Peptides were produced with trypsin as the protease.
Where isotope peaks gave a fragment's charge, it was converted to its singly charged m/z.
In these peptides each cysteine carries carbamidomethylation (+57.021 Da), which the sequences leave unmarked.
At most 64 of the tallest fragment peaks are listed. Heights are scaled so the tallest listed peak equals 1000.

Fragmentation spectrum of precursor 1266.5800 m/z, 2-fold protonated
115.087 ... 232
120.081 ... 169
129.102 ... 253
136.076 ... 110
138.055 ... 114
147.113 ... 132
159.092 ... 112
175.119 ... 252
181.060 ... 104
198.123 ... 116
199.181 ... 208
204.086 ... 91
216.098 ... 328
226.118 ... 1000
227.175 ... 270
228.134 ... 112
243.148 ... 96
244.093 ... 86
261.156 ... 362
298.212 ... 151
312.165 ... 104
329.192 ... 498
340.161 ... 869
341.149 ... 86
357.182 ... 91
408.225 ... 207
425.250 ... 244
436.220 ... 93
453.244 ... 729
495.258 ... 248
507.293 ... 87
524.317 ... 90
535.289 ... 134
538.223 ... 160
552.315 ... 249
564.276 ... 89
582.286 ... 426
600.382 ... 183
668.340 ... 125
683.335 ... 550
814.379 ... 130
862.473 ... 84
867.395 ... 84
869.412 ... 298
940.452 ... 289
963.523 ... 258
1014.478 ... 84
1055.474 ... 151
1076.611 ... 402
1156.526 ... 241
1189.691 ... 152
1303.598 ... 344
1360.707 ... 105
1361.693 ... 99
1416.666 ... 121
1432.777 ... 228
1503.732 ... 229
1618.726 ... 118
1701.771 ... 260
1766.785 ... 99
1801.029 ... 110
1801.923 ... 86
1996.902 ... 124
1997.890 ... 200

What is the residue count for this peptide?
Length: 22 residues.

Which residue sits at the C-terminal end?
Lysine, K.

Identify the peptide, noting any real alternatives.
SQPQNLVM[+15.9949]DSLFTDAWTSSFNK, probability 90%

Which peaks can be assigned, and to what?
  120.08 imm F
  129.10 y1-H2O
  147.11 y1
  159.09 imm W
  216.10 b2
  261.16 y2
  340.16 internal PQN
  408.23 y3
  453.24 internal PQNL
  495.26 y4
  538.22 b5-NH3
  552.32 internal PQNLV
  564.28 y5-H2O
  582.29 y5
  668.34 b6
  683.34 y6
  869.41 y7
  940.45 y8
  1055.47 y9
  1156.53 y10
  1303.60 y11
  1416.67 y12
  1503.73 y13
  1618.73 y14
  1701.77 y15-CH4SO

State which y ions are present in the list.
y1, y2, y3, y4, y5, y6, y7, y8, y9, y10, y11, y12, y13 and y14.

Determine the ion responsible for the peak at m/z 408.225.
At m/z 408.225: y3, corresponding to the last 3 residues (FNK), charge 1+.

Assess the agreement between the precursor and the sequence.
By calculation the m/z is 1266.5892, which means an error of -7.3 ppm.